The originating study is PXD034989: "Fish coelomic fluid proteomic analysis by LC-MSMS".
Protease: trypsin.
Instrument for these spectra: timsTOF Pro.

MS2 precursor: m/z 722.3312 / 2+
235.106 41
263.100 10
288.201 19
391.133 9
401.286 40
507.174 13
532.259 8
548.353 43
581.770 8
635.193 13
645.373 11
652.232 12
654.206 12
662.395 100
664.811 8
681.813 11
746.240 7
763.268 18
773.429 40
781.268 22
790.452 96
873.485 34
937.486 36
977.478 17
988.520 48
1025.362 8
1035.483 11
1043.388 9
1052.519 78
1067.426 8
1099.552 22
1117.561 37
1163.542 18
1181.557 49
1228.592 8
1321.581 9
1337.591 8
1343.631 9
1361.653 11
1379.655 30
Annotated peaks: a2 = 235.106, b2 = 263.100, y2 = 288.201, y3 = 401.286, b4 = 507.174, y4 = 548.353, y5-NH3 = 645.373, b5 = 654.206, y5 = 662.395, y10++ = 664.811, y6-NH3 = 773.429, y6 = 790.452, y7-CH4SO = 873.485, y7 = 937.486, y8-CH4SO = 988.520, b8-H2O = 1025.362, y8-NH3 = 1035.483, b8 = 1043.388, y8 = 1052.519, y9-CH4SO = 1117.561, y9-H2O = 1163.542, y9 = 1181.557
Assignment: DFEDM[Oxidation]QNFILR [99%]
Modified residues: oxidation on M5
Molecular formula: C63H94N16O21S
Matched intensity: 77%
Bond coverage: 9 of 10
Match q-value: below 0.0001
Protein match: VWFA domain-containing protein (A0A8C9XHF1)
Neutral mass: 1442.648 Da